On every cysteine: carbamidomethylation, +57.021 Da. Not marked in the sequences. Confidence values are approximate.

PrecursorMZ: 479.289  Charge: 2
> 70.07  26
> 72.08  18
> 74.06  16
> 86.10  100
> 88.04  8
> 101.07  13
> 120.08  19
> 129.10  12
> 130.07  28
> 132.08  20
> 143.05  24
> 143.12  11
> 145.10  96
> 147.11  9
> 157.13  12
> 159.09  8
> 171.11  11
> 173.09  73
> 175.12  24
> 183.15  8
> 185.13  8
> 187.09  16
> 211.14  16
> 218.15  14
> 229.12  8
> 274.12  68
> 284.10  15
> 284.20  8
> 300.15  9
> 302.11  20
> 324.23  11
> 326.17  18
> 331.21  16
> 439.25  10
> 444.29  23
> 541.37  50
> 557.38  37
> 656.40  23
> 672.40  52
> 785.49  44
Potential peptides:
1) TALDLLGVR, confident
Explained intensity: 57%; Cleavages seen: 6 of 8; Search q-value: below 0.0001; Order not fixed by the main ion series: T1-A2, G7-V8
Identified fragments: 175.12 = y1, 331.21 = y3, 444.29 = y4, 557.38 = y5, 672.40 = y6, 785.49 = y7, 173.09 = b2, 74.06 = a1, 145.10 = a2, 143.12 = int. LG-CO, 157.13 = int. AL-CO, 171.11 = int. LG, 185.13 = int. AL, 229.12 = int. LD, 284.20 = int. LLG, 300.15 = int. ALD, 72.08 = immonium V, 86.10 = immonium L/I, 88.04 = immonium D

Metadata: In terms of species, the sample is from Frankia alni ACN14a. Proteolysis: trypsin. MS instrument: Q Exactive.